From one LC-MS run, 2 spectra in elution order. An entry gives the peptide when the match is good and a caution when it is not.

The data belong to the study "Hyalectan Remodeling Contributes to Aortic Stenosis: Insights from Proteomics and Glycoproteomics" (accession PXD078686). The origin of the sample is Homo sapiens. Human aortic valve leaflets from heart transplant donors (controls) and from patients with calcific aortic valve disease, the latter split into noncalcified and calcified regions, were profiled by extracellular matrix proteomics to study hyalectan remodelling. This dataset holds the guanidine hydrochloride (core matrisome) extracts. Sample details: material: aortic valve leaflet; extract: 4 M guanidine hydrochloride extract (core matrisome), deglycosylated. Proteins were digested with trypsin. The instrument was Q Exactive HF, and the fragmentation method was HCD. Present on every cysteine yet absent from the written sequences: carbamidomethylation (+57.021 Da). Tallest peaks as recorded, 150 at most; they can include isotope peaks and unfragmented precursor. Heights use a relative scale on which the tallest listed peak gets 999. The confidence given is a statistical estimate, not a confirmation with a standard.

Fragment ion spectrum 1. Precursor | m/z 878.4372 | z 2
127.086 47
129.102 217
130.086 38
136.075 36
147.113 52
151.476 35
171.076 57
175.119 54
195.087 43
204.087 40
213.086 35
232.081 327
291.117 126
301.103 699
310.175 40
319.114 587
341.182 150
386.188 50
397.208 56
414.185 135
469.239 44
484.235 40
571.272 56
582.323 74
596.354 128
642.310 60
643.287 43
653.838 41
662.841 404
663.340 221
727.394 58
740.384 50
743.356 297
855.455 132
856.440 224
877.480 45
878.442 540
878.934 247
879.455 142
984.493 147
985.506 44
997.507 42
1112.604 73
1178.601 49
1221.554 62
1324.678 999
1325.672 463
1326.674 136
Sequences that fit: {"N(deam)NSIPDKQITASSSYK isolated at M+2": 0.45, "NN(deam)SIPDKQITASSSYK isolated at M+2": 0.40}
From protein: Lactadherin (MFGE8, Q08431); Location: 238-253; Taxon: Homo sapiens
What each peak is (first sequence): y1-18 = 129.102 | y1-17 = 130.086 | imm Y = 136.075 | y1 = 147.113 | int(PD) = 213.086 | y2 = 310.175 | int(PDK) = 341.182 | y3 = 397.208 | int(PDKQ) = 469.239 | y4 = 484.235 | y5 = 571.272 | int(PDKQI) = 582.323 | y6 = 642.310 | y12-18^2 = 653.838 | y12^2 = 662.841 | y12^2 13C = 663.340 | y7 = 743.356 | y8 = 856.440 | y9 = 984.493 | y10 = 1112.604 | y12 = 1324.678 | y12 13C = 1325.672 | y12 13C2 = 1326.674

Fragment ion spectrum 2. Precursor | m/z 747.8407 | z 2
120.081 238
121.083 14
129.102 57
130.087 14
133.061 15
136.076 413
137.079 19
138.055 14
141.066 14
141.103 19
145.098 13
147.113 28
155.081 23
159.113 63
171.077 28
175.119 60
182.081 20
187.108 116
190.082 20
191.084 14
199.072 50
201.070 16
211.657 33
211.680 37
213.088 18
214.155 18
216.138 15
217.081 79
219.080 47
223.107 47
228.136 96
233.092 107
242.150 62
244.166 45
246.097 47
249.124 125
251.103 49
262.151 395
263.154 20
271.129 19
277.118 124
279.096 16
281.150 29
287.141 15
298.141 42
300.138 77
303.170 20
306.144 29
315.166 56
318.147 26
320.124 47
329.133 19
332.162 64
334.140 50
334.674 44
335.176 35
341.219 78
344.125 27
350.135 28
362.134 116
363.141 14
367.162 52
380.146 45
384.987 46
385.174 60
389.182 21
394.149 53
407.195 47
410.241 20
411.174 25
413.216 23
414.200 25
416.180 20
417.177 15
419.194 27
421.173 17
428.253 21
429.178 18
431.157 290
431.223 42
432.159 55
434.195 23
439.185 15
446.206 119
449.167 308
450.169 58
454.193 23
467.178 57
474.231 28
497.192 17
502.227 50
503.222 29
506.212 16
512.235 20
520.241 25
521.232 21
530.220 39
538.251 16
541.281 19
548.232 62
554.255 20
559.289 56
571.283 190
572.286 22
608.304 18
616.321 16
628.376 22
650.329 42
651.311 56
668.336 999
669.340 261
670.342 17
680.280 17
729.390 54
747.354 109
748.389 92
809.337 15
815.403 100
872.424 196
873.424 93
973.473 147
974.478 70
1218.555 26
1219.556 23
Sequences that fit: none found